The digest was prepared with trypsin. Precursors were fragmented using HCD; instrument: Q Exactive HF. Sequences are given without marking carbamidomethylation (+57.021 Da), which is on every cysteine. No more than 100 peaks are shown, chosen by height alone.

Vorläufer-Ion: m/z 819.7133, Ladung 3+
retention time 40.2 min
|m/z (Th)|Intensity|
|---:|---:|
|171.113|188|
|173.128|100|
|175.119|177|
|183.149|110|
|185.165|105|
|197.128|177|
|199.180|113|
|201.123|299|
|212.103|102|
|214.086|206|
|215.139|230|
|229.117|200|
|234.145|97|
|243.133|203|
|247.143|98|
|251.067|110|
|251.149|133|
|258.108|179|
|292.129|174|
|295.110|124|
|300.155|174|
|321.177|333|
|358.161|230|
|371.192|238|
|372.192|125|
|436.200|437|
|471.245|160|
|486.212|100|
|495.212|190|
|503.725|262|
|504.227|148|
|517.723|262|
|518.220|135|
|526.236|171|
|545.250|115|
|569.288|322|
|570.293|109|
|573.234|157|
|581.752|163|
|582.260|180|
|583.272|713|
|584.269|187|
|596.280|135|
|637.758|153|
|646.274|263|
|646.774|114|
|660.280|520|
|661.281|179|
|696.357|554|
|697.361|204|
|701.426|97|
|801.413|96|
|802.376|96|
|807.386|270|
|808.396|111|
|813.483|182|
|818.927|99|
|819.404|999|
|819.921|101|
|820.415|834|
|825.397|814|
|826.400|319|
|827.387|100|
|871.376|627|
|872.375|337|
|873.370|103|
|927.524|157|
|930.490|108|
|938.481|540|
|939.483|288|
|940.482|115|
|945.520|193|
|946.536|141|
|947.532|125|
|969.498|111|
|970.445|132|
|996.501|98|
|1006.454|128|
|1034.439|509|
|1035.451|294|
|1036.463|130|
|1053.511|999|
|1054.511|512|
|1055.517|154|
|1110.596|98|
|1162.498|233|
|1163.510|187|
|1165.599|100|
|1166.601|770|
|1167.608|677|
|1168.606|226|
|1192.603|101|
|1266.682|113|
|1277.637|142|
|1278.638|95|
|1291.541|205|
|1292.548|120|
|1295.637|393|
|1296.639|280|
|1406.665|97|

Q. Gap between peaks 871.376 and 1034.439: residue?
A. The gap amounts to 163.063; the matching residue is tyrosine (Y) at residue mass 163.063.

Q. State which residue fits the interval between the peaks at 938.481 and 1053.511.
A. Observed 115.030, residue mass 115.027, matched to aspartate (D).

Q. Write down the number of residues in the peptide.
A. 20 amino acid residues.

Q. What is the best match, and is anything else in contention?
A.
- FM[+15.9949]IHDPNYQELDIEIFDSSK (almost certain)

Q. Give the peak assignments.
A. 201.123: internal LD-CO | 212.103: internal PN | 215.139: internal EL-CO | 229.117: internal LD | 234.145: y2 | 243.133: internal EL | 251.149: internal IH | 258.108: internal QE | 292.129: internal YQ | 295.110: b2 | 321.177: y3 | 358.161: internal ELD | 371.192: internal QEL | 372.192: internal QEL isotope | 436.200: y4 | 471.245: internal ELDI | 517.723: b8++ | 518.220: b8++ isotope | 545.250: b4 | 573.234: b9-NH3++ | 581.752: b9++ | 583.272: y5 | 596.280: b5-CH4SO | 637.758: b10-NH3++ | 646.274: b10++ | 646.774: b10++ isotope | 660.280: b5 | 661.281: b5 isotope | 696.357: y6 | 697.361: y6 isotope | 807.386: y7-H2O | 808.396: y7-H2O isotope | 825.397: y7 | 826.400: y7 isotope | 871.376: b7 | 872.375: b7 isotope | 938.481: y8 | 939.483: y8 isotope | 940.482: y8 2nd isotope | 970.445: b8-CH4SO | 1034.439: b8 | 1035.451: b8 isotope | 1036.463: b8 2nd isotope | 1053.511: y9 | 1054.511: y9 isotope | 1055.517: y9 2nd isotope | 1162.498: b9 | 1163.510: b9 isotope | 1166.601: y10 | 1167.608: y10 isotope | 1168.606: y10 2nd isotope | 1291.541: b10 | 1292.548: b10 isotope | 1295.637: y11 | 1296.639: y11 isotope | 1406.665: y12-NH3